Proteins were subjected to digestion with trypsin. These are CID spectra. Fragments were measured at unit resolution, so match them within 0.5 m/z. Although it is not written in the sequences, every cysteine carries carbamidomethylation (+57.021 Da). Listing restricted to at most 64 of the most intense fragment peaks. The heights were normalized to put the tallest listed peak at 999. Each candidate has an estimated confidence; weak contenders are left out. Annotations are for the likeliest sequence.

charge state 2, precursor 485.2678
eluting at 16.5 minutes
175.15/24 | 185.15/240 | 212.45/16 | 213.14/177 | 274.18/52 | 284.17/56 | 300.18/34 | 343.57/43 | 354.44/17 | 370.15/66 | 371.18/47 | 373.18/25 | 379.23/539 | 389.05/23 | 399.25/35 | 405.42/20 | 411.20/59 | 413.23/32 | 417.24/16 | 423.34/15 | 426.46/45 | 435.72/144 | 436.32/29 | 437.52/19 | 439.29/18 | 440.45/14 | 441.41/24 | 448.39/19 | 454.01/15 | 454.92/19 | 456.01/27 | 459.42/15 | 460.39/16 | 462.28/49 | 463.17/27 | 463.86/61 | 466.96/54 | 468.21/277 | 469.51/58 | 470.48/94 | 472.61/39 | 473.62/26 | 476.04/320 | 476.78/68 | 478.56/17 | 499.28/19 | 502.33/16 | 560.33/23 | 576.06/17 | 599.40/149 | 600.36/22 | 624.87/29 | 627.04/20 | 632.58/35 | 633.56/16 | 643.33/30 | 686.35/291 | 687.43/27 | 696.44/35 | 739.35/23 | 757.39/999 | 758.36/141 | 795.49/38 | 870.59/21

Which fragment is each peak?
175.15	y1
185.15	a2
213.14	b2
274.18	y2
284.17	b3
300.18	y5++
379.23	y7++
411.20	y3
435.72	y8++
468.21	y4
476.04	parent-H2O++
599.40	y5
600.36	y5 13C
686.35	y6
687.43	y6 13C
696.44	b7
739.35	y7-H2O
757.39	y7
758.36	y7 13C
795.49	b8
870.59	y8

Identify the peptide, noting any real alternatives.
VIASMGHVR (high, 99%)

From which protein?
DNA topoisomerase 1 (topA, Q06AK7), residues 27 to 35; it is shared, with other genes numbering 2.

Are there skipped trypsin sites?
It has none.

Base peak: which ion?
The m/z 757.39 peak is y7, meaning the last 7 residues (ASMGHVR), charge 1+.

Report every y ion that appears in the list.
y1, y2, y3, y4, y5, y6, y7 and y8.